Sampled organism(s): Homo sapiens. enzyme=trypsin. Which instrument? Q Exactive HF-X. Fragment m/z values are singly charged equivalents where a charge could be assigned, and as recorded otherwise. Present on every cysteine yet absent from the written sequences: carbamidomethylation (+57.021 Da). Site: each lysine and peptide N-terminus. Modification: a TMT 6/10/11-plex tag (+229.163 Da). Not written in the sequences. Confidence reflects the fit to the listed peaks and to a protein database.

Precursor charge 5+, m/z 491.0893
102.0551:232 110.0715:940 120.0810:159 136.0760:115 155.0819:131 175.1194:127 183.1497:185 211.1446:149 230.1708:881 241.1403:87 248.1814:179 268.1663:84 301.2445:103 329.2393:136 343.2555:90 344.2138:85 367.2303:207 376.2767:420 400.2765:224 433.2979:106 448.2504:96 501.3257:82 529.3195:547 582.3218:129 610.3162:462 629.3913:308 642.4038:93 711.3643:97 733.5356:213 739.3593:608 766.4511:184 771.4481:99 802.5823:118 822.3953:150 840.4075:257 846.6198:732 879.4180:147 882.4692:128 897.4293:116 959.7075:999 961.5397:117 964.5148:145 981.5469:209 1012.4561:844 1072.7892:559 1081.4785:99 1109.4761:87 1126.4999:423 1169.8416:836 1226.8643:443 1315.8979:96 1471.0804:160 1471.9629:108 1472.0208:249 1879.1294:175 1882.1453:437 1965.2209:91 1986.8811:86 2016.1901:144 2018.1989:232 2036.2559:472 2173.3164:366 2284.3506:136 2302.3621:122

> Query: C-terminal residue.
Lysine, written K.

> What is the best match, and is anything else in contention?
#1 HNEETGDNVGPLIIKK - high

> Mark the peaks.
imm. E = 102.0551 | imm. H = 110.0715 | int. GP = 155.0819 | int. PL-CO = 183.1497 | int. PL = 211.1446 | tag ion = 230.1708 | b2^2 = 241.1403 | int. GPL = 268.1663 | b1 = 367.2303 | y1 = 376.2767 | a3 = 582.3218 | b3 = 610.3162 | a4 = 711.3643 | y2 = 733.5356 | b4 = 739.3593 | b5-H2O = 822.3953 | b5 = 840.4075 | y3 = 846.6198 | b6-H2O = 879.4180 | b6 = 897.4293 | y4 = 959.7075 | b7 = 1012.4561 | y5 = 1072.7892 | b8-NH3 = 1109.4761 | b8 = 1126.4999 | y6 = 1169.8416 | y7 = 1226.8643

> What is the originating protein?
CDGSH iron-sulfur domain-containing protein 1 (CISD1, Q9NZ45), residues 90 to 105.